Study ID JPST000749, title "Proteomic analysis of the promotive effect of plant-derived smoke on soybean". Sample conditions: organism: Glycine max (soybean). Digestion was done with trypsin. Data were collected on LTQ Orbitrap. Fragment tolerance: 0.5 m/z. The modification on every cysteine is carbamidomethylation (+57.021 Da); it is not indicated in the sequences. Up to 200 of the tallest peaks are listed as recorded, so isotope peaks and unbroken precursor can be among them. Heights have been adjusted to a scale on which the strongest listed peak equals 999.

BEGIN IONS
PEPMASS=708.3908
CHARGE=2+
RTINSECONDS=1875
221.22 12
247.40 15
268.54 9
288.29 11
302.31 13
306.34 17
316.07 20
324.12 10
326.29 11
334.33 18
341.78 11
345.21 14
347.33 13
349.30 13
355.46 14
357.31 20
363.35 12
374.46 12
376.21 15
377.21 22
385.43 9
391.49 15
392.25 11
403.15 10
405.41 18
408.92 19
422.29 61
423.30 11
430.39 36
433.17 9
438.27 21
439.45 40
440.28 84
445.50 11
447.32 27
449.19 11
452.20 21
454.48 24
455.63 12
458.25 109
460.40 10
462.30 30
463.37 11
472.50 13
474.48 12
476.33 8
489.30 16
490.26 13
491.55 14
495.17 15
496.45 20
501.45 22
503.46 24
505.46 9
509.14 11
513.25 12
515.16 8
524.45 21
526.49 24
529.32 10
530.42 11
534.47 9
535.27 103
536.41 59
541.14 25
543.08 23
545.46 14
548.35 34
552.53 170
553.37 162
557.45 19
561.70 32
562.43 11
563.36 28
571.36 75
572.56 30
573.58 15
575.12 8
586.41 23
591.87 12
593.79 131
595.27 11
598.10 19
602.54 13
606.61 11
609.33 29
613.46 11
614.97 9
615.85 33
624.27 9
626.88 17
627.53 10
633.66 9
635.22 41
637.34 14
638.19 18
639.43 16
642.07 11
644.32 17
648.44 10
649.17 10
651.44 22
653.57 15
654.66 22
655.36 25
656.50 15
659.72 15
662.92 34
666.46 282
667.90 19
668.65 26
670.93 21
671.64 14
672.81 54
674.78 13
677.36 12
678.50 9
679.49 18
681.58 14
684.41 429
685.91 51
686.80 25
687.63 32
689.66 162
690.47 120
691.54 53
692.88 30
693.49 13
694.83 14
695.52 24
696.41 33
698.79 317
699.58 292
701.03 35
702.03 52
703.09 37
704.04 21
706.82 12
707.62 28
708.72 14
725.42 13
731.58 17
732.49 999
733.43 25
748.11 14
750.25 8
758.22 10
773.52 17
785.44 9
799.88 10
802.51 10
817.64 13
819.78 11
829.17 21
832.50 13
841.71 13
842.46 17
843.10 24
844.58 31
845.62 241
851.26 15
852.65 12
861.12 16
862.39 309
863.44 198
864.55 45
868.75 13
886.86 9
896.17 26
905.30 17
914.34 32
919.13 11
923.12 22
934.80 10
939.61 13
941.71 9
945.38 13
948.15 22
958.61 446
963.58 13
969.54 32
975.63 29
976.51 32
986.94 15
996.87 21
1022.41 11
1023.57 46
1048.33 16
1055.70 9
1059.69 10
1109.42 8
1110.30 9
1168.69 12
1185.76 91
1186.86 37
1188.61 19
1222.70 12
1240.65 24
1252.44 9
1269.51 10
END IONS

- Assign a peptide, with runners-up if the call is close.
  TEGGILLPSTAQTK (99%)

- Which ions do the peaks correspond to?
  447.32 = y4; 548.35 = y5; 732.49 = y7; 845.62 = y8; 958.61 = y9; 1185.76 = y12; 593.79 = y12^2; 458.25 = b5; 571.36 = b6; 684.41 = b7; 969.54 = b10; 440.28 = b5-H2O; 666.46 = b7-H2O; 572.56 = b6 iso1; 733.43 = y7 iso1; 1186.86 = y12 iso1

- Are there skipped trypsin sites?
  No.

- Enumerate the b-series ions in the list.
  b5, b6, b7 and b10.

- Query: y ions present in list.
  y4, y5, y7, y8, y9 and y12.

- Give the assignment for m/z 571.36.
  What appears at m/z 571.36 is b6, namely the first 6 residues (TEGGIL), charge 1+.